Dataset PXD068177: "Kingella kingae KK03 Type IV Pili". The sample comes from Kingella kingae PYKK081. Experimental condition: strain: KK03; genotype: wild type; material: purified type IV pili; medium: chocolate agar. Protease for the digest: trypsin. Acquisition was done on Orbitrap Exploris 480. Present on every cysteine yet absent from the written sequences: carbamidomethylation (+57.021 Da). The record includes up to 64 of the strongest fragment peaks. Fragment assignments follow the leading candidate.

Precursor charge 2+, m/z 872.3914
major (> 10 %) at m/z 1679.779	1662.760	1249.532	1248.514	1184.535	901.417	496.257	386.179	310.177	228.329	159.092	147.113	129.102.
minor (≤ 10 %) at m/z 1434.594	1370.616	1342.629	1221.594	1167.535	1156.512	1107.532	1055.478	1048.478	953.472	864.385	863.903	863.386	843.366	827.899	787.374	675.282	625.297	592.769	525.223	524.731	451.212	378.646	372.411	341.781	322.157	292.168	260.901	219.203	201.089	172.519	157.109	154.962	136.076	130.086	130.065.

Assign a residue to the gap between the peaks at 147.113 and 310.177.
The interval measures 163.064 and matches tyrosine (Y), residue mass 163.063.

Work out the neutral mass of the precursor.
M = (m/z − 1.00728) × 2 = 1742.768 Da.

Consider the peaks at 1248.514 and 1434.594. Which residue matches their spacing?
Taking the difference yields 186.080, in agreement with tryptophan (W), residue mass 186.079.

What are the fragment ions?
129.102: y(1)-H2O, 130.086: y(1)-NH3, 136.076: Imm-Y, 147.113: y(1), 159.092: Imm-W, 292.168: y(2)-H2O, 310.177: y(2), 386.179: b(3), 451.212: b(9)^2, 496.257: y(3), 524.731: b(10)^2, 625.297: y(4), 787.374: b(8), 843.366: y(6), 863.386: precursor-H2O^2, 901.417: b(9), 1184.535: b(12)-CH4SO, 1248.514: b(12), 1370.616: b(13)-CH4SO, 1434.594: b(13)

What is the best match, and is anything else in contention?
RNDGSGSINM[Oxidation]AEWYK, 99%

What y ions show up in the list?
y1, y2, y3, y4 and y6.

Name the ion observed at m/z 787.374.
Assignment for m/z 787.374: b(8), i.e. the first 8 residues (RNDGSGSI), charge 1+.

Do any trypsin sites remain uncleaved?
Cleavage was missed after R1, for a total of 1.